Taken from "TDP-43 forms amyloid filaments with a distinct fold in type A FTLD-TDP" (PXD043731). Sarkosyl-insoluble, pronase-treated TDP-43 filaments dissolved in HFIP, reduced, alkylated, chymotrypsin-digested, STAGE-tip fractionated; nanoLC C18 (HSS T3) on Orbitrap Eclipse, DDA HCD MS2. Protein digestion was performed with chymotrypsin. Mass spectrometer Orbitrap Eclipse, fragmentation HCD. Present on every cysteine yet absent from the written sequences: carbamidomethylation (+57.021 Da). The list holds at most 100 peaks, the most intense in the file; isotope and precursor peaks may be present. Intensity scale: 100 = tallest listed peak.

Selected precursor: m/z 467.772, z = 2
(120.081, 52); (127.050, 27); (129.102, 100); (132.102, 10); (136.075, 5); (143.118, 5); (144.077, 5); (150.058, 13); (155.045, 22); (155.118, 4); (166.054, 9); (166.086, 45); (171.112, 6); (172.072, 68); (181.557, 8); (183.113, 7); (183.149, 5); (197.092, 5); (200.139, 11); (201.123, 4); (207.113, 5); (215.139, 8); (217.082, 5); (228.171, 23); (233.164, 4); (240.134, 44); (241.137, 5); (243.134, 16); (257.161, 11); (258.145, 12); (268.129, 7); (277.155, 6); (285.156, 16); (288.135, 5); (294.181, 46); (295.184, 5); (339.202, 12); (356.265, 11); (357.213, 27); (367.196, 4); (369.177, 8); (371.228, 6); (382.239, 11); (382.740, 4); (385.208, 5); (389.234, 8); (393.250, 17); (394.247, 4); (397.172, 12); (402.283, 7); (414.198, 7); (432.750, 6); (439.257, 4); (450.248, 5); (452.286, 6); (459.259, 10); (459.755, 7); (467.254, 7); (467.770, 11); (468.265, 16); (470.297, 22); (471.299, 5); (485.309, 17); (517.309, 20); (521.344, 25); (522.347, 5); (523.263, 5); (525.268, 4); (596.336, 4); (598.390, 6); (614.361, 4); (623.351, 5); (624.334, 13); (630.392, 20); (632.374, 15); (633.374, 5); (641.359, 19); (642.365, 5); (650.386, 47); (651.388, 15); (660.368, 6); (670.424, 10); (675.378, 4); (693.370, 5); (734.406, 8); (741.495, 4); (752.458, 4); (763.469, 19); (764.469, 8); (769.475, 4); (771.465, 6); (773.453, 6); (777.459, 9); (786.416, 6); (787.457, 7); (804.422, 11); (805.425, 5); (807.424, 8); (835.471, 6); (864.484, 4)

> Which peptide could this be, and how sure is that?
GNIEKVKF [secure, 99%]

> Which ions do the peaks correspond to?
120.081  F immonium
144.077  a2
155.045  b2-NH3
166.086  y1
172.072  b2
215.139  internal IE-CO
228.171  internal KV
240.134  internal EK-H2O
241.137  internal EK-H2O M+1
243.134  internal IE
257.161  a3
258.145  internal EK
268.129  b3-NH3
277.155  y2-NH3
285.156  b3
294.181  y2
295.184  y2 M+1
339.202  internal EKV-H2O
356.265  internal KVK
357.213  internal EKV
371.228  internal IEK
382.239  y6²⁺
382.740  y6²⁺ M+1
393.250  y3
397.172  b4-NH3
414.198  b4
439.257  y7²⁺
459.259  p-NH3²⁺
467.770  p²⁺
470.297  internal IEKV
471.299  internal IEKV M+1
485.309  internal EKVK
521.344  y4
522.347  y4 M+1
525.268  b5-NH3
623.351  b6-H2O
624.334  b6-NH3
632.374  y5-H2O
633.374  y5-H2O M+1
641.359  b6
642.365  b6 M+1
650.386  y5
651.388  y5 M+1
763.469  y6
764.469  y6 M+1

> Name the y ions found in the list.
y1, y2, y3, y4, y5, y6 and y7.

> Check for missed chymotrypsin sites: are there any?
Missed cleavages: none.

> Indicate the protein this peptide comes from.
Heterogeneous nuclear ribonucleoprotein L-like (HNRNPLL, Q8WVV9), residues 360 to 367.